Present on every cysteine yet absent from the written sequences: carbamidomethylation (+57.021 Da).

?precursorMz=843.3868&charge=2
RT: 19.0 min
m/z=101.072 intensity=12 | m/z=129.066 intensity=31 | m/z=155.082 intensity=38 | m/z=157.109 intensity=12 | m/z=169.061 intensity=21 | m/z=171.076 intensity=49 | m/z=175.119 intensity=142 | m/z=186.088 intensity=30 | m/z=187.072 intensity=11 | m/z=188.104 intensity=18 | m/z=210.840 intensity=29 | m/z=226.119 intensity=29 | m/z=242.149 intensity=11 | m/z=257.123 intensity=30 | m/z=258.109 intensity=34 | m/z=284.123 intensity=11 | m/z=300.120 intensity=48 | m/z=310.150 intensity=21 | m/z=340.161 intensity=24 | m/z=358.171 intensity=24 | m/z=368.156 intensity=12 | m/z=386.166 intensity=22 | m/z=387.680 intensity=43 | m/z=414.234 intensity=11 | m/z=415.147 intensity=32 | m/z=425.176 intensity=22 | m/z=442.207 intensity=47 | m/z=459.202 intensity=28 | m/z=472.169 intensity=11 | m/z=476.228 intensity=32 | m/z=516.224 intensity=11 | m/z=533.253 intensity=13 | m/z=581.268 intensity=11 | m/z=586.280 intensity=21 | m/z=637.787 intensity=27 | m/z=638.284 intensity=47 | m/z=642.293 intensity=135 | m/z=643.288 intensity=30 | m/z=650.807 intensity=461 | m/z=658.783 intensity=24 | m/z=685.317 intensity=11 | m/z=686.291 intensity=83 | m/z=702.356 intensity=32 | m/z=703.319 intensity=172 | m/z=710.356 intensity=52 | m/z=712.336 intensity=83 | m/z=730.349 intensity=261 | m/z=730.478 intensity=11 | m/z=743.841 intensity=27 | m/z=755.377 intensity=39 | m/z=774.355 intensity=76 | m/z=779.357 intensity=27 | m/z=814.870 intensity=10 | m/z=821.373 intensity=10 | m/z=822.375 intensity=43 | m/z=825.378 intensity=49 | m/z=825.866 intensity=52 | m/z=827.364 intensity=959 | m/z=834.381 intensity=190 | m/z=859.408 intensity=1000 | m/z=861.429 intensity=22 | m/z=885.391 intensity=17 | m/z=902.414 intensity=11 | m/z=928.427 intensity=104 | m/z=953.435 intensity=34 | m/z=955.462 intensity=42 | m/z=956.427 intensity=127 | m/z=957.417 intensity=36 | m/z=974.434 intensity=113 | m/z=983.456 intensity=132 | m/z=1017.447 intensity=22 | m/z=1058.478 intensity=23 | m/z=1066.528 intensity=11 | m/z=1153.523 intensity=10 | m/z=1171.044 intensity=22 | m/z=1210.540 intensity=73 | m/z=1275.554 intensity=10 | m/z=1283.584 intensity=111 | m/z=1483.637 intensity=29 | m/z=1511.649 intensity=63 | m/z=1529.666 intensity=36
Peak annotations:
  175.119 y1 +R
  476.228 y4 +M(ox)PG
  533.253 y5 +G
  814.870 y16++
  358.171 b4
  774.355 b8
  387.680 b8++
  928.427 b10 +PG
  1153.523 b12 +QP
  1210.540 b13 +G
  1511.649 b16 +M(ox)PG
  157.109 y1-H2O
  459.202 y4-NH3
  516.224 y5-NH3
  284.123 b3-NH3
  340.161 b4-H2O
  834.381 prec-H2O++
  101.072 imm(Q)
Candidate peptides:
  GDKGDPGFPGQPGM(ox)PGR (50%)
  something else (50%)
Measured neutral mass: 1684.759 Da

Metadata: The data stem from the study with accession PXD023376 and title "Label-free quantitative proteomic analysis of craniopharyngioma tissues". The sample comes from Homo sapiens. Sample conditions: material: tumor tissue; clinical group: papillary craniopharyngioma. Protein digestion was performed with trypsin. Spectra were recorded on Q Exactive Plus using HCD fragmentation.